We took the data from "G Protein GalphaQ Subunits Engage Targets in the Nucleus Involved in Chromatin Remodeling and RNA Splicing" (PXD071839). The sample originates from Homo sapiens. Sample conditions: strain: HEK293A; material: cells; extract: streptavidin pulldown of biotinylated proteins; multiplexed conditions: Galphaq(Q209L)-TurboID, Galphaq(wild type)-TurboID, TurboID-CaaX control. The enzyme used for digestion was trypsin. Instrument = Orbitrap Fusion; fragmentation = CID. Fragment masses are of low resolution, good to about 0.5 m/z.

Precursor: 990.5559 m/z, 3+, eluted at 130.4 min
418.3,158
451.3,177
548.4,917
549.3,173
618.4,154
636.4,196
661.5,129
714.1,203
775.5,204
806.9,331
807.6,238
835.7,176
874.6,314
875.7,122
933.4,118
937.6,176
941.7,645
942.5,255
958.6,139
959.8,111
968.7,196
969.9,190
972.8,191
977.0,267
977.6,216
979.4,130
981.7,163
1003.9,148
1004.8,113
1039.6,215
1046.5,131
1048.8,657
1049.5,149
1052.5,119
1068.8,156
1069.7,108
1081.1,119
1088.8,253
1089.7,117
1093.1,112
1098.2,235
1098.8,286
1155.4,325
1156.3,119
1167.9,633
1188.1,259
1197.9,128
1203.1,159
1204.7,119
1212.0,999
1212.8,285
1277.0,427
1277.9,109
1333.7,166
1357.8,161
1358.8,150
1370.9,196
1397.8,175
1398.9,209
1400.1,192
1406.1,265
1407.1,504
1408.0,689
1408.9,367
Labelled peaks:
451.3 → y1
548.4 → y2
661.5 → y3
775.5 → y4
874.6 → y5
1088.8 → y7
1357.8 → y10
1167.9 → y16^2+
1277.0 → y18^2+
418.3 → b1
636.4 → b3
937.6 → b6
714.1 → b8^2+
806.9 → b9^2+
835.7 → b10^2+
941.7 → b12^2+
1048.8 → b14^2+
1098.2 → b15^2+
1155.4 → b16^2+
1212.0 → b17^2+
618.4 → b3-H2O
1039.6 → b14-H2O^2+
1398.9 → a8
549.3 → y2 13C
875.7 → y5 13C
1089.7 → y7 13C
1358.8 → y10 13C
First choice: [TMTpro]-ISMPGFK[TMTpro]GE[Carbamidomethyl]GPDVDVNLPK[TMTpro] [50%] or [TMTpro]-ISMPGFK[TMTpro]GEGPD[Carbamidomethyl]VDVNLPK[TMTpro] [35%]
Organism: Homo sapiens | Measured neutral mass: 2968.646 Da